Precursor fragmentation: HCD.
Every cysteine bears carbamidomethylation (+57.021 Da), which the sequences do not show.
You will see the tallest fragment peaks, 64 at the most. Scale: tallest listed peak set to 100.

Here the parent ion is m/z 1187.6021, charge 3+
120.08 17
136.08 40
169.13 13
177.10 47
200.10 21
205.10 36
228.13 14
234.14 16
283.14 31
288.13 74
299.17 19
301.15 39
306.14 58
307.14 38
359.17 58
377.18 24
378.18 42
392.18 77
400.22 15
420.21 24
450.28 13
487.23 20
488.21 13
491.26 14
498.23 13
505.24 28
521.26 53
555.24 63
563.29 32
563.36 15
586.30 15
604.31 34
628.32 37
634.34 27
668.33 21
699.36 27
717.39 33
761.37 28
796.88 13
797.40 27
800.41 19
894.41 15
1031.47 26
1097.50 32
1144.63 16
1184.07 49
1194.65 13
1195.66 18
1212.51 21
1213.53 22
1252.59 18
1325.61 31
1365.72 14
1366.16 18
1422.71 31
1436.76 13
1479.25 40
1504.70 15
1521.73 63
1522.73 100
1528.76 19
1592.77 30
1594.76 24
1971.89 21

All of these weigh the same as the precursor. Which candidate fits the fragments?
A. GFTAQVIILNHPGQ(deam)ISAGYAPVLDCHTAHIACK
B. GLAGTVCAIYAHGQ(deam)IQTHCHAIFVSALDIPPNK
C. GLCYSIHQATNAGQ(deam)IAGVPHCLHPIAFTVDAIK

(A)
Matched b and y ions: 24 for A, 3 for B and 1 for C.

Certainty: firm, 98%
Peak labels:
ion	m/z
imm. F	120.08
imm. Y	136.08
a2	177.10
int(AQ)	200.10
b2	205.10
int(QV)	228.13
int(TAQ-H2O)	283.14
b3-H2O	288.13
int(AQV)	299.17
int(TAQ)	301.15
b3	306.14
y2	307.14
b4-H2O	359.17
b4	377.18
y3	378.18
int(TAQV)	400.22
b5-H2O	487.23
b5-NH3	488.21
y4	491.26
b5	505.24
b6-H2O	586.30
b6	604.31
y5	628.32
y6	699.36
b7	717.39
y13++	761.37
y14++	796.88
y7	800.41
y9	1097.50
y22++	1184.07
y10	1212.51
y10 M+1	1213.53
y23++	1252.59
y11	1325.61
y25++	1366.16
y26++	1422.71
y27++	1479.25
y13-NH3	1504.70
y13	1521.73
y13 M+1	1522.73
y14	1592.77